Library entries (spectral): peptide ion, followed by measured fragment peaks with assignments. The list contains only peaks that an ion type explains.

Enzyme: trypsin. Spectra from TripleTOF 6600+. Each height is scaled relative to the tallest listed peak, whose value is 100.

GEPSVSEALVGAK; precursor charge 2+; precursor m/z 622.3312
147.111  5% y1
185.090  8% PS internal
187.069  5% b2
275.170  10% y3
452.216  8% b5-H2O
487.319  5% y5
520.301  5% y11-H2O++
529.297  100% y11++
687.394  5% y7
774.429  25% y8
873.506  15% y9
960.546  18% y10
1057.589  38% y11
Posterior probability: 0.99

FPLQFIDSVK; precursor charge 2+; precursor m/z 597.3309
120.079  5% F immonium
130.085  4% y1-NH3
217.134  4% a2
333.218  9% y3
448.240  6% y4
515.283  3% y9-NH3++
523.800  18% y9++
561.320  3% y5
708.383  13% y6
746.421  3% b6
836.452  14% y7
861.451  3% b7
949.542  18% y8
1046.593  8% y9
1193.656  100% p
Posterior probability: 0.99

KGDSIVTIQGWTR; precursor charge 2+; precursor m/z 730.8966
301.153  2% b3
501.266  3% b5
572.338  3% a6
600.330  4% b6
647.324  5% y5
721.888  3% p-H2O++
760.409  2% y6
814.468  2% b8
861.460  10% y7
942.506  1% y8-H2O
960.526  8% y8
1073.616  2% y9
1160.636  2% y10
1332.701  2% y12
1460.786  100% p
Posterior probability: 0.99